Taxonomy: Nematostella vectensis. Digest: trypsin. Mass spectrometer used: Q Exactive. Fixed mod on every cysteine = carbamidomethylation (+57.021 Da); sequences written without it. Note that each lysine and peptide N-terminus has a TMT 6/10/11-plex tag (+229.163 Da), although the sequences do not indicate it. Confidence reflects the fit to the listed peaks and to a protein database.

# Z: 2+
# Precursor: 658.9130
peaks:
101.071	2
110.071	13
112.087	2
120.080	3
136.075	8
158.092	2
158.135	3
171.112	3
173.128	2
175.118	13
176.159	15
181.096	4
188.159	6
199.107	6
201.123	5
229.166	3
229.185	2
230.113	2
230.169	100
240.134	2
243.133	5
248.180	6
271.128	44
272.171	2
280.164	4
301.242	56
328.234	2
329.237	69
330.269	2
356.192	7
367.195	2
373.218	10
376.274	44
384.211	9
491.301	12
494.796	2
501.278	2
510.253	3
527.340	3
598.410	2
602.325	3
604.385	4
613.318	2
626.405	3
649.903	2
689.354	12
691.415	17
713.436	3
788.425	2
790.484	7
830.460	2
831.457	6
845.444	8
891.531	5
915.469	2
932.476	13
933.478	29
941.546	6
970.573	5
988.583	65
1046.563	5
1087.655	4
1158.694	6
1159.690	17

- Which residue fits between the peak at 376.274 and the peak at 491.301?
  Gap of 115.027 observed, consistent with residue mass 115.027 for aspartate (D).

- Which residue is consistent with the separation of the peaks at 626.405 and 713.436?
  Gap: 87.031 | Match: serine (S) | Residue mass: 87.032

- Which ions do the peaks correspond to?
  376.274 [y1]; 491.301 [y2]; 604.385 [y3]; 691.415 [y4]; 790.484 [y5]; 891.531 [y6]; 988.583 [y7]; 494.796 [y7²⁺]; 329.237 [b1]; 527.340 [b3]; 626.405 [b4]; 713.436 [b5]; 941.546 [b7]; 970.573 [y7-H2O]; 301.242 [a1]; 598.410 [a4]; 649.903 [prec-H2O²⁺]; 171.112 [internal-PT-CO]; 173.128 [internal-TV-CO]; 181.096 [internal-PT-H2O]; 199.107 [internal-PT]; 201.123 [internal-TV]; 613.318 [internal-PTVSID]; 230.169 [cleaved tag]

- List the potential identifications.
  #1 VPTVSIDK: firm, 99%

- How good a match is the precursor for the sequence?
  The expected m/z is 658.9131, making the error -0.2 ppm.

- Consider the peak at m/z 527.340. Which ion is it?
  At m/z 527.340 the ion is b3, which denotes the first 3 residues (VPT), charge 1+.

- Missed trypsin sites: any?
  The peptide contains none.

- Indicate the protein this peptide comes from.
  Adenylyl cyclase-associated protein (NEMVEDRAFT_v1g161560, A7RQH5), residues 393 to 400.